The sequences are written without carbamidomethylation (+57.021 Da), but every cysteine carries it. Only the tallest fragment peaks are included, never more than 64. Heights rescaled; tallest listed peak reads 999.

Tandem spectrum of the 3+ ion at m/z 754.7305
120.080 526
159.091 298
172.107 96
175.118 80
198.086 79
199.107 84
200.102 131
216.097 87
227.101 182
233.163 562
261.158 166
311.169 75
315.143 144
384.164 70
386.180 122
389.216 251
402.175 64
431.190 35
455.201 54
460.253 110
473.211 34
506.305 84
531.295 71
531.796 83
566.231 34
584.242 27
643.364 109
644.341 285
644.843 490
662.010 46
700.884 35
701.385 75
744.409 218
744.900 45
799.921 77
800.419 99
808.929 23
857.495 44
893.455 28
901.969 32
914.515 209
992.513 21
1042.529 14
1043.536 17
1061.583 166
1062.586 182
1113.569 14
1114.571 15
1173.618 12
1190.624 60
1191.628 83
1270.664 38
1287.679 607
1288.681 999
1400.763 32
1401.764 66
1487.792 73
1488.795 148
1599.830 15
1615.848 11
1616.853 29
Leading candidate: FIQAWQSLPEFGITHFIAR as its M+1 isotope
Certainty: 70%
Alternative assignments: FIQAWQ(+0.98)SLPEFGITHFIAR - 15%
Protein: Fermitin family homolog 2 (FERMT2, Q96AC1) | Location: 558-576 | Neutral mass: 2261.170 Da (M+1 peak)
Fragment annotation for the leading candidate: [(120.080, "F immonium"), (159.091, "W immonium"), (172.107, "internal QA-CO"), (175.118, "y1"), (198.086, "internal QS-H2O"), (199.107, "internal PE-CO"), (200.102, "internal QA"), (216.097, "internal QS"), (227.101, "internal PE"), (233.163, "a2"), (261.158, "b2"), (315.143, "internal WQ"), (384.164, "internal WQS-H2O"), (386.180, "internal QAW"), (389.216, "b3"), (402.175, "internal WQS"), (431.190, "internal PEFG"), (460.253, "b4"), (473.211, "internal AWQS"), (506.305, "y4"), (531.295, "y9 2+"), (531.796, "y9 2+ M+1"), (643.364, "y5"), (644.341, "y11 2+"), (644.843, "y11 2+ M+1"), (700.884, "y12 2+"), (701.385, "y12 2+ M+1"), (744.409, "y6"), (799.921, "y14-NH3 2+"), (800.419, "y14-NH3 2+ M+1"), (857.495, "y7"), (914.515, "y8"), (1061.583, "y9"), (1062.586, "y9 M+1"), (1190.624, "y10"), (1191.628, "y10 M+1"), (1287.679, "y11"), (1288.681, "y11 M+1"), (1400.763, "y12"), (1401.764, "y12 M+1"), (1487.792, "y13"), (1488.795, "y13 M+1"), (1615.848, "y14"), (1616.853, "y14 M+1")]

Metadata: Sample from Homo sapiens. The proteins had been digested by trypsin. Fragmentation was done with HCD.